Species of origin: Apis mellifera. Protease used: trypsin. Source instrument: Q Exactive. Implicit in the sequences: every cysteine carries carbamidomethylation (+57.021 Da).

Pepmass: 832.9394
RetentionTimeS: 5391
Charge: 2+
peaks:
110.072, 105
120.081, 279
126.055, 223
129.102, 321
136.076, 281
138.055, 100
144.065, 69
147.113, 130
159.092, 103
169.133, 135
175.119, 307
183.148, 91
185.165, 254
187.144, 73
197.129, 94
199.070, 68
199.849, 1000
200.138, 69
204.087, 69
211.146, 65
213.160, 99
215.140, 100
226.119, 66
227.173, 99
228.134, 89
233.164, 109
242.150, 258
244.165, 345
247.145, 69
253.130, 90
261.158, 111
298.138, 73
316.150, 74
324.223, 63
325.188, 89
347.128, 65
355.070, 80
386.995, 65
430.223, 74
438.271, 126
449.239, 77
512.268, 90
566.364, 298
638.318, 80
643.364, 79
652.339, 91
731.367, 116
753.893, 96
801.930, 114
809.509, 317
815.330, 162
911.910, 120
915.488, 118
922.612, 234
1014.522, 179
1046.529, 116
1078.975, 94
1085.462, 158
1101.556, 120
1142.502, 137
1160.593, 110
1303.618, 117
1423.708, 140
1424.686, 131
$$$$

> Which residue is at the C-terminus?
Lysine, written K.

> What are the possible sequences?
IQTYIMALGMIGEPK, 0.99

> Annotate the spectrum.
mz,ion
129.102,y1-H2O
136.076,immonium Y
147.113,y1
242.150,b2
244.165,y2
325.188,b3-H2O
430.223,y4
449.239,y9-H2O 2+
731.367,y7
915.488,y9
1046.529,y10
1423.708,y13